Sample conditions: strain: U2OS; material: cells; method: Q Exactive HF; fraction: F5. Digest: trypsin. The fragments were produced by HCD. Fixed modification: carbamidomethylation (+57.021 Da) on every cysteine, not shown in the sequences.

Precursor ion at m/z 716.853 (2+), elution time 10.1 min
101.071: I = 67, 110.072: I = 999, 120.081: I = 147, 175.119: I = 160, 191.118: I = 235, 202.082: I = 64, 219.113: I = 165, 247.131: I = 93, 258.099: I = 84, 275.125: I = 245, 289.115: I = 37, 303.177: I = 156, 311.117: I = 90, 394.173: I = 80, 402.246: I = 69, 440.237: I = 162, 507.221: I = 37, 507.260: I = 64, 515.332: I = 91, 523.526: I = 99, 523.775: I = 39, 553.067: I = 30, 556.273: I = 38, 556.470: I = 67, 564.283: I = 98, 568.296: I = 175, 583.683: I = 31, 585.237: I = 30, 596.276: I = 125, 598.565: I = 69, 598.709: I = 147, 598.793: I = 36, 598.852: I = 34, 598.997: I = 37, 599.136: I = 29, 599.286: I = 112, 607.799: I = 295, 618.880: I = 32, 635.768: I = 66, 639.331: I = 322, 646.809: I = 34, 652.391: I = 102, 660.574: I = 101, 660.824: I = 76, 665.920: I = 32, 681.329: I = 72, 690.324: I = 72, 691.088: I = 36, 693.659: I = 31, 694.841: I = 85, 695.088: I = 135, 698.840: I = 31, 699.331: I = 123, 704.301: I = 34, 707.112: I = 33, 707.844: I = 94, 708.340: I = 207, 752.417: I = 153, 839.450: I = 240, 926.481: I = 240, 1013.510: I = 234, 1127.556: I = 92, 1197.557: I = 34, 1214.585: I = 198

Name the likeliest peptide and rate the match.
{"AFSNSSSLAQHQR": "99%"}

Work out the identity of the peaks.
ion	m/z
y1 +R	175.119
y2 +Q	303.177
y3 +H	440.237
y4 +Q	568.296
y5 +A	639.331
y6 +L	752.417
y7 +S	839.450
y8 +S	926.481
y9 +S	1013.510
y9²⁺	507.260
y10 +N	1127.556
y10²⁺	564.283
y11 +S	1214.585
y11²⁺	607.799
y12²⁺ +F	681.329
b2 +AF	219.113
b5 +SNS	507.221
y11-NH3	1197.557
y11-H2O²⁺	598.793
y11-NH3²⁺	599.286
a2	191.118
parent-H2O²⁺	707.844
parent-NH3²⁺	708.340
internal SN	202.082
internal SNS	289.115
imm Q	101.071
imm H	110.072
imm F	120.081

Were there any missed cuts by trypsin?
No.

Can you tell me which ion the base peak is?
m/z 110.072 is labelled imm H, which refers to the immonium ion of histidine.

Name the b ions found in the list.
b2 and b5.

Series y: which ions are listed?
y1, y2, y3, y4, y5, y6, y7, y8, y9, y10, y11 and y12.